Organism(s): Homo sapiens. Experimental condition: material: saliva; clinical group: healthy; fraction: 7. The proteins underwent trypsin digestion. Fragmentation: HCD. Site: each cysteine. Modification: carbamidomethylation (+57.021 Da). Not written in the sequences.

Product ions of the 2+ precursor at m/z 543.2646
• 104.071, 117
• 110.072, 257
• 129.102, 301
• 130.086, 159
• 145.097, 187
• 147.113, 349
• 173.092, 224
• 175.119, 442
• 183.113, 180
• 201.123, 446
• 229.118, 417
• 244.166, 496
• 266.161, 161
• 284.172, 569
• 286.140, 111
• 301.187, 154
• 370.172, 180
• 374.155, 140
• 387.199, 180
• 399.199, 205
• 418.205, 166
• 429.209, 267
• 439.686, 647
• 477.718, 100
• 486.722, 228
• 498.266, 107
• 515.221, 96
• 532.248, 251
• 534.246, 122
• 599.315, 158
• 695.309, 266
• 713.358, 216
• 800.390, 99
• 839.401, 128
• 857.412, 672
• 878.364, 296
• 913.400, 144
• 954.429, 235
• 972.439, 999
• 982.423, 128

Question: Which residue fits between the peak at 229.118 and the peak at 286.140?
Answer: That is a gap of 57.022, so it matches glycine (G) (residue mass 57.021).

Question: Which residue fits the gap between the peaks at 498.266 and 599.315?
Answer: A gap of 101.049 fits threonine (T), residue mass 101.048.

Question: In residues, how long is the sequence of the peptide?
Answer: The peptide has 10 residues.

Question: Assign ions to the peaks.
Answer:
147.11 y1 +K
284.17 y2 +H
399.20 y3 +D
498.27 y4 +V
599.32 y5 +T
713.36 y6 +N
800.39 y7 +S
857.41 y8 +G
429.21 y8(2+)
972.44 y9 +D
486.72 y9(2+)
229.12 b2 +ID
286.14 b3 +G
129.10 y1-H2O
130.09 y1-NH3
266.16 y2-H2O
839.40 y8-H2O
954.43 y9-H2O
477.72 y9-H2O(2+)
201.12 a2
110.07 immonium H

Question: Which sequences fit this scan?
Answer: IDGSNTVDHK
Confidence: high

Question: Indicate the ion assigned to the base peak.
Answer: The ion observed at m/z 972.439 is y9. It represents the last 9 residues (DGSNTVDHK), charge 1+.